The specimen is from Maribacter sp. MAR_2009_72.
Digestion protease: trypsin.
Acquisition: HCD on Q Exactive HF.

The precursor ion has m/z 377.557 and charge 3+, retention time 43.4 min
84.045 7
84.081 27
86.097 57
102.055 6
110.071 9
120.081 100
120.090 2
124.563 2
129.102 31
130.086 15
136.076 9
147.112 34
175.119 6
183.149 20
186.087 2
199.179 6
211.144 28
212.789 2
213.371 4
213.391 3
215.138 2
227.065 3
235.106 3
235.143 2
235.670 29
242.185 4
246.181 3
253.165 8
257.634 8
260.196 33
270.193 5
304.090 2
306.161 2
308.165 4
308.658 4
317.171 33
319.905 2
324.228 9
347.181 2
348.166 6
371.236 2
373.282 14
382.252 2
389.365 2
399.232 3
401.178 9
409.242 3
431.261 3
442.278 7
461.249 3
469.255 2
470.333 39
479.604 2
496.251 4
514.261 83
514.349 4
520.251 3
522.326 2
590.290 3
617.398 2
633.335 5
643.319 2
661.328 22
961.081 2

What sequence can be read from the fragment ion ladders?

The precursor appears at m/z 377.557 with charge 3+; its neutral mass is 1129.649 Da.

y ladder, read from the C-terminal end, beginning with water plus a proton (19.018):
y1 147.112: +128.094 = K
y2 260.196: +113.084 = L/I
y3 373.282: +113.086 = L/I
y4 470.333: +97.051 = P
y5 617.398: +147.065 = F
Intact peptide (MH+) less the final y ion: 513.26 = an open gap

b series, N-terminal residue first, counted from a proton (1.007):
b2 270.193: +269.186 = a gap that may be L/I + R (this step gives no order)
b3 399.232: +129.039 = E
b4 514.261: +115.029 = D
b5 661.328: +147.067 = F

From these steps alone: [269.186]EDFPLLK. Each L may be isoleucine.

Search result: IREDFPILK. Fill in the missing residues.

The gap of 269.186 is IR, calculated 269.185.
Whole peptide: calculated 1129.650 Da, measured 1129.649.

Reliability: 0.99
Peak assignments: 84.05: Imm-E-H2O, 84.08: Imm-K-NH3, 86.10: Imm-L/I, 102.06: Imm-E, 120.08: Imm-F, 129.10: y1-H2O, 130.09: y1-NH3, 147.11: y1, 183.15: internal PI-CO, 211.14: internal PI, 235.67: y4++, 242.19: y2-H2O, 253.17: b2-NH3, 257.63: b4++, 260.20: y2, 270.19: b2, 324.23: internal PIL, 371.24: a3, 373.28: y3, 399.23: b3, 401.18: internal RED, 470.33: y4, 496.25: b4-H2O, 514.26: b4, 617.40: y5, 633.34: a5, 643.32: b5-H2O, 661.33: b5